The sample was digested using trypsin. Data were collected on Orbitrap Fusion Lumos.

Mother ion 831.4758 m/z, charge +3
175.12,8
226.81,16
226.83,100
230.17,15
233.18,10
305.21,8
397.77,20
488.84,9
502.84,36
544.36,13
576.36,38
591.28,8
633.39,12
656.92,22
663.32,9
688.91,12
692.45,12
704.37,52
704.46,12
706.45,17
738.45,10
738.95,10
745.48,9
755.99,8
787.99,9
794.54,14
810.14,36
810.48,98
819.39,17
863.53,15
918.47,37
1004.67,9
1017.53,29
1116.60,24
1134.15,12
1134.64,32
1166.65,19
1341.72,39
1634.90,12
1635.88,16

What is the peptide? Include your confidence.
(tmtpro)-GK(tmtpro)PLM(ox)PQVVVDLGSGGTGR
Match confidence: 0.99

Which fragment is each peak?
y_1 at 175.12; whole tag at 305.21; b_2++ at 397.77; b_4++ at 502.84; b_5++ at 576.36; y_7 at 591.28; b_7++ at 688.91; y_8 at 704.37; b_8++ at 738.45; b_8++ 13C at 738.95; b_9++ at 787.99; b_2 at 794.54; prec-CH4SO+++ at 810.14; prec-CH4SO+++ 13C at 810.48; y_9 at 819.39; y_10 at 918.47; b_4 at 1004.67; y_11 at 1017.53; y_12 at 1116.60; y_14 at 1341.72

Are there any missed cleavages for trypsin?
It has none.

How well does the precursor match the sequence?
Taking 831.4765 as the calculated m/z, the error equals -0.9 ppm.